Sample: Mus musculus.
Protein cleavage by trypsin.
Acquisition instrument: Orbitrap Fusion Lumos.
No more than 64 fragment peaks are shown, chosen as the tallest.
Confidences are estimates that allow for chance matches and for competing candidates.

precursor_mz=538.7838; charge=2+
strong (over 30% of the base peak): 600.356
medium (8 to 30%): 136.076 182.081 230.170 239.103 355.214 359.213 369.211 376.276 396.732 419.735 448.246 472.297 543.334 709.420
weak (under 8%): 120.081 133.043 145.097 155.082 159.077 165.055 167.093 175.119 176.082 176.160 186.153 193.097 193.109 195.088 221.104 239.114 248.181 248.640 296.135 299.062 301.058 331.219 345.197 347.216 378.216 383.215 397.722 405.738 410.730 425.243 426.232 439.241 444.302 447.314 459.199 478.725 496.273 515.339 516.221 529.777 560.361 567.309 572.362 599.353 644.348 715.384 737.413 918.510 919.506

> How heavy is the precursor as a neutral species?
By the relation M = (m/z − 1.00728) × 2, M is 1075.553 Da.

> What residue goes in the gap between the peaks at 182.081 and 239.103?
The gap comes to 57.022. The residue that fits is glycine (G), residue mass 57.021.

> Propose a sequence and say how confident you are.
1) (tmt)-ELAGHTGY | high

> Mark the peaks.
- immonium Y, 136.076
- internal TG, 159.077
- internal GH-CO, 167.093
- y1, 182.081
- internal GH, 195.088
- internal HT-H2O, 221.104
- whole tag, 230.170
- y2, 239.103
- internal HT, 239.114
- internal GHT, 296.135
- a1, 331.219
- b1, 359.213
- b5^2+, 369.211
- b6-H2O^2+, 410.730
- b6^2+, 419.735
- b7-H2O^2+, 439.241
- a2, 444.302
- b7^2+, 448.246
- y4-H2O, 459.199
- b2, 472.297
- a3, 515.339
- y5-H2O, 516.221
- precursor-H2O^2+, 529.777
- b3, 543.334
- a4, 572.362
- b4, 600.356
- a5, 709.420
- b5, 737.413

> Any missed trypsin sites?
Zero missed sites.

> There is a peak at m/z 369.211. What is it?
m/z 369.211 is due to b5^2+, that is, the first 5 residues (ELAGH), charge 2+.

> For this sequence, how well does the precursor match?
We calculate m/z 538.7823, so the error is +2.7 ppm.

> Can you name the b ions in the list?
b1, b2, b3, b4, b5, b6 and b7.